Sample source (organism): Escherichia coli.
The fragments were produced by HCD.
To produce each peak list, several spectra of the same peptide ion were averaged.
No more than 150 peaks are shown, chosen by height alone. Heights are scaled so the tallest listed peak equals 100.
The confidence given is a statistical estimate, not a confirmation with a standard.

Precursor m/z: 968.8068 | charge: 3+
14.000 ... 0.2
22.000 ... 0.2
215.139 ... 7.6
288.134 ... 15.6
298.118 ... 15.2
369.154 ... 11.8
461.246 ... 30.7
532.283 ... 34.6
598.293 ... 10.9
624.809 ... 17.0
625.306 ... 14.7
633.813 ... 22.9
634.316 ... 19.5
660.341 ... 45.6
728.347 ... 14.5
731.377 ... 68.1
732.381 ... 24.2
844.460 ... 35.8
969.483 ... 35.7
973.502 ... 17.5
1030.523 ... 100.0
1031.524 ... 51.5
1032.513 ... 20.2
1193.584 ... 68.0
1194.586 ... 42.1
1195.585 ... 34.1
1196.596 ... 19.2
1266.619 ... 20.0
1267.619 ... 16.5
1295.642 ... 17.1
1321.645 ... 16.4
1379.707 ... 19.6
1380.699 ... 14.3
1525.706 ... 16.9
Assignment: EWAANRPELQALCTQYGELAQAGTQR
Posterior probability: 99%
Competing matches: none
Formula: C124H194N38O41S | Calculated monoisotopic mass: 2903.3984 Da | Bonds covered: 13 of 25 | From protein: Bifunctional protein PutA (putA, P09546) | Species: Escherichia coli
Peaks accounted for: 288.134 -> a2; 298.118 -> b2-18; 369.154 -> b3-18; 461.246 -> y4; 532.283 -> y5; 598.293 -> b10^2; 624.809 -> b11-18^2; 625.306 -> b11-18^2 iso1; 633.813 -> b11^2; 634.316 -> b11^2 iso1; 660.341 -> y6; 728.347 -> b6; 731.377 -> y7; 732.381 -> y7 iso1; 844.460 -> y8; 973.502 -> y9; 1030.523 -> y10; 1031.524 -> y10 iso1; 1032.513 -> y10 iso2; 1193.584 -> y11; 1194.586 -> y11 iso1; 1195.585 -> y11 iso2; 1196.596 -> y11 iso3; 1266.619 -> b11; 1267.619 -> b11 iso1; 1321.645 -> y12; 1379.707 -> b12; 1380.699 -> b12 iso1; 1525.706 -> y14